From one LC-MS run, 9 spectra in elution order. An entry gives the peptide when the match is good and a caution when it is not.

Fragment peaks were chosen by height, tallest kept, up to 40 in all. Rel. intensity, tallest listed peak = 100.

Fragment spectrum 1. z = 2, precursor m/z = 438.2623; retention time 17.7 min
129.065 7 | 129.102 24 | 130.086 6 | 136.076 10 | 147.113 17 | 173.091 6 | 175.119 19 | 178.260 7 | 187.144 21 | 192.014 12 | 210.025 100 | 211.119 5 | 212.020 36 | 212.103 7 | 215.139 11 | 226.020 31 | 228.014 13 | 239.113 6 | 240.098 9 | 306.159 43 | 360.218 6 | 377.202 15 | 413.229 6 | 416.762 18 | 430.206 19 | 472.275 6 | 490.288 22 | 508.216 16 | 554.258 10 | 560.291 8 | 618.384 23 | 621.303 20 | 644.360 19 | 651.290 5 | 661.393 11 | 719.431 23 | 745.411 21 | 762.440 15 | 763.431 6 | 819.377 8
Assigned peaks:
129.102: a1
130.086: y1-NH3
147.113: y1
360.218: y6^2+
377.202: y3
472.275: y4-H2O
490.288: y4
618.384: y5
719.431: y6
What it could be:
* [+43.0058]-LTKLTEK | 60%
* LTK[+43.0058]LTEK | 30%
The peaks do not settle the modification site.
Precursor neutral mass: 874.510 Da

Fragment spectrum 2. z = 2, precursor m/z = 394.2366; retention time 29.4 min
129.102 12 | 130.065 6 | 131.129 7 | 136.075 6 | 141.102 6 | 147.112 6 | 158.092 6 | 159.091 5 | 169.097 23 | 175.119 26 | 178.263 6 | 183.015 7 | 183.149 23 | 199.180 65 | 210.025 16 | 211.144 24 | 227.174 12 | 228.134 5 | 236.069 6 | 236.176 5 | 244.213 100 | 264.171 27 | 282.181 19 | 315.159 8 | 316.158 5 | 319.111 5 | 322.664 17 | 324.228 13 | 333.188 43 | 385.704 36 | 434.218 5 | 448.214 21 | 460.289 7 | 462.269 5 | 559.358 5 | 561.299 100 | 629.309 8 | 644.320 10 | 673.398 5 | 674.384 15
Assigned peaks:
158.092: y1-NH3
175.119: y1
199.180: a2
227.174: b2
316.158: y3-NH3
333.188: y3
448.214: y4
561.299: y5
674.384: y6
What it could be:
* LILDSAR | 85%
Mods: none | Precursor error: -1.7 ppm | Precursor neutral mass: 786.459 Da | Residues the ladder does not order: S5-A6

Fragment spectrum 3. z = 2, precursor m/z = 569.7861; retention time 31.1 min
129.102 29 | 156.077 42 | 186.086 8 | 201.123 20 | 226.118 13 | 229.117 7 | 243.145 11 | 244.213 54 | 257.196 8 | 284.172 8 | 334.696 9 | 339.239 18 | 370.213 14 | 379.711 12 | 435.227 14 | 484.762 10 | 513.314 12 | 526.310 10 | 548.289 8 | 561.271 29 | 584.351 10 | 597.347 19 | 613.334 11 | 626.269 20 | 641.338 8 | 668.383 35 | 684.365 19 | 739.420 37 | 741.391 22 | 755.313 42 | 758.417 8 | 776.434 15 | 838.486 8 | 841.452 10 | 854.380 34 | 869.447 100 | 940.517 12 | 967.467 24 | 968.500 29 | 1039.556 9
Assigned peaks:
257.196: a2
561.271: parent-NH3^2+
626.269: y4
755.313: y5
854.380: y6
967.467: y7
What it could be:
* K[+43.0058]LVEYC[+57.0215]QR | 80%
* [+43.0058]-KLVEYC[+57.0215]QR | 10%
The peaks do not settle the modification site.
Precursor neutral mass: 1137.558 Da

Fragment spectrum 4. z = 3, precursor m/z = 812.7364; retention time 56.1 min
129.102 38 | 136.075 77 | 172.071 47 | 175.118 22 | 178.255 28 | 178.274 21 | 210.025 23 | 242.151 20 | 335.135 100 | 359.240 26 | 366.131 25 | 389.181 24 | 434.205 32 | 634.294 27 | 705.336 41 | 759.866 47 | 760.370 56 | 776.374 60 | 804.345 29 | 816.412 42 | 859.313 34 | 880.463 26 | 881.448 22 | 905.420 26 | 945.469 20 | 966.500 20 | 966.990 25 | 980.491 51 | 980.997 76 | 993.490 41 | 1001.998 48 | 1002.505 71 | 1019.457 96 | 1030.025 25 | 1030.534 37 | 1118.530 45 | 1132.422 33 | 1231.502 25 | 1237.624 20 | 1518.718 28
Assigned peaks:
136.075: imm(Y)
172.071: b2
175.118: y1
335.135: b3
359.240: y3
434.205: b4
634.294: b6
705.336: y6
759.866: y14^2+
760.370: y14^2+ isotope
776.374: y7
816.412: y15^2+
905.420: y8
966.500: y17^2+
993.490: y18-NH3^2+
1001.998: y18^2+
1002.505: y18^2+ isotope
1019.457: y9
1118.530: y10
1518.718: y14
What it could be:
* GNYVAEK[+43.0058]ISGQKVNEAAC[+57.0215]DIAR | 85%
Mods: carbamylation on K7 and carbamidomethylation on C18 | Precursor error: +0.4 ppm | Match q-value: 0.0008 | Precursor neutral mass: 2435.187 Da | Residues the ladder does not order: G1-N2, S9-K12, A17-D19, I20-A21

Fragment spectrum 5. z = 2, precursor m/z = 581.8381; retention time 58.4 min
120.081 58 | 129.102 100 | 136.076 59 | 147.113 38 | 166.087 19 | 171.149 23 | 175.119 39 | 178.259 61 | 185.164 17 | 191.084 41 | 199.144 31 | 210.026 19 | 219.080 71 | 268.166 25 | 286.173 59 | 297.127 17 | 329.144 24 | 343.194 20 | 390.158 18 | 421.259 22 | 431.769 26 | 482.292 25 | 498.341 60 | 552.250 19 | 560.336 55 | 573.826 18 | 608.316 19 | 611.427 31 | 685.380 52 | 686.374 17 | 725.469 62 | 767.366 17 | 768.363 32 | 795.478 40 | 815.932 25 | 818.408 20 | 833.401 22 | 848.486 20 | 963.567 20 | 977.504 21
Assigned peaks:
175.119: y1
431.769: y7^2+
482.292: y8^2+
498.341: y4
552.250: b5
611.427: y5
725.469: y6
963.567: y8
What it could be:
* [+43.0058]-GVTHNIPLLR | 70%
Precursor neutral mass: 1161.662 Da

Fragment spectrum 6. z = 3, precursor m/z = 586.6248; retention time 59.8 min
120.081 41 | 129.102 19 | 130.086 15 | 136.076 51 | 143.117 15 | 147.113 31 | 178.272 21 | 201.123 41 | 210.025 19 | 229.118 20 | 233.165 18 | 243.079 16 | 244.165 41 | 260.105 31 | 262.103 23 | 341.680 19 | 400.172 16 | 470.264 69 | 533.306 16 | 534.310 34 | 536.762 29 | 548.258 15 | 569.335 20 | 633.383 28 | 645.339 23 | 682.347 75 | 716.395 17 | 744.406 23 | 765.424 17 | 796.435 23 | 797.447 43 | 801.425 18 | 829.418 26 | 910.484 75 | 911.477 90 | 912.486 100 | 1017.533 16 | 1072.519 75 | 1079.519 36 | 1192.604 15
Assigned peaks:
120.081: imm(F)
129.102: y1-H2O
130.086: y1-NH3
136.076: imm(Y)
147.113: y1
341.680: y6^2+
400.172: b7-NH3^2+
470.264: y4
548.258: b5-H2O
682.347: y6
829.418: y7
1192.604: y10
What it could be:
* [+43.0058]-HQGSLYSLFPDHSVK | 40%
Precursor neutral mass: 1756.853 Da

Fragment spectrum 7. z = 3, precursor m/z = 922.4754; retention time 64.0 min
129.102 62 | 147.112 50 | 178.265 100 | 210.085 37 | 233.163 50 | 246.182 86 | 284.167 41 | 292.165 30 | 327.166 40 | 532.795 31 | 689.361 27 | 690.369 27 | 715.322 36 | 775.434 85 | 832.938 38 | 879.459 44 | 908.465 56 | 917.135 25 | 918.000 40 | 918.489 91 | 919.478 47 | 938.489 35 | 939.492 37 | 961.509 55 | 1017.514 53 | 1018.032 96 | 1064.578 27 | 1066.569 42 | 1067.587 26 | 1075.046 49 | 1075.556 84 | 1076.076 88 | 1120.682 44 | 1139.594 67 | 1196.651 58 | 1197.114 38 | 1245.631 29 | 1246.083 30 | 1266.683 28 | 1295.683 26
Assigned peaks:
129.102: y1-H2O
147.112: y1
210.085: b2-H2O
246.182: y2
327.166: b3
775.434: y7
832.938: y15-NH3^2+
918.489: y17^2+
938.489: y8
939.492: y8 isotope
1017.514: y19^2+
What it could be:
* [+43.0058]-SPVYKNPTPGSSELAQKYPGFIDVK | 40%
Precursor neutral mass: 2764.404 Da

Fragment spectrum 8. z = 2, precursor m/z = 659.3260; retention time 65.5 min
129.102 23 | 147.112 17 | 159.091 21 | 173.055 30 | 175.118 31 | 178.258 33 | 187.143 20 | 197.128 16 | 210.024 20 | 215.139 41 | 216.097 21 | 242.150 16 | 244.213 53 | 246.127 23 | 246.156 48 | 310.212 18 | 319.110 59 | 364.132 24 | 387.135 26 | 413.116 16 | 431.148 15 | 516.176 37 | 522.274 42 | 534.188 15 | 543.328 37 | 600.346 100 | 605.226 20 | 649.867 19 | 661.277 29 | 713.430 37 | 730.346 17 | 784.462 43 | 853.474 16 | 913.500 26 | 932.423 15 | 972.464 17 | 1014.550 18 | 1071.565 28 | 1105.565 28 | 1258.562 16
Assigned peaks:
173.055: b1
175.118: y1
242.150: int(ALG)
387.135: b3-H2O
516.176: b4-H2O
534.188: b4
543.328: y5
600.346: y6
605.226: b5
713.430: y7
784.462: y8
913.500: y9
1014.550: y10
What it could be:
* [+43.0058]-EMTEALGPGTIR | 90%
Mods: carbamylation on the N-terminus | Precursor error: -1.5 ppm | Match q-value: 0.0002 | Precursor neutral mass: 1316.637 Da | Residues the ladder does not order: P8-I11

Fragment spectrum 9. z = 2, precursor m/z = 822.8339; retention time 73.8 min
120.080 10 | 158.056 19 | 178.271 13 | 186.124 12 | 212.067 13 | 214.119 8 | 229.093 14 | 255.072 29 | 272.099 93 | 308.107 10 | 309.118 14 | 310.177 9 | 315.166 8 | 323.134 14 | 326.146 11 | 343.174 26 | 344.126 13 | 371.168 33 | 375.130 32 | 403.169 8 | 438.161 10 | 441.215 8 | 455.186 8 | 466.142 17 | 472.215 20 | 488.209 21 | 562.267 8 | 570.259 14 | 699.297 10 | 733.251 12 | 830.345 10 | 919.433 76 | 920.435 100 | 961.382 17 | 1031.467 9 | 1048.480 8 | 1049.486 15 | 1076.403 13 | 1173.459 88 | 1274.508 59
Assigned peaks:
158.056: b1
186.124: int(NV-CO)
214.119: int(NV)
255.072: b2-NH3
272.099: b2
310.177: y2
315.166: int(NVT)
343.174: a3
344.126: int(PDM)
371.168: b3
441.215: y3
455.186: b4-NH3
472.215: b4
570.259: y4
699.297: y5
733.251: int(PDMMEE)
830.345: y6
961.382: y7
1076.403: y8
1173.459: y9
1274.508: y10
What it could be:
* [+43.0058]-NNVTPDMMEEMYK | 90%
Mods: carbamylation on the N-terminus | Precursor error: -5.9 ppm | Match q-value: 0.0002 | Precursor neutral mass: 1643.653 Da | Residues the ladder does not order: Y12-K13

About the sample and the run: Taxonomy: Mus musculus. The proteins had been digested by trypsin. Peptides were fragmented with HCD and the spectra were recorded on Orbitrap Fusion Lumos.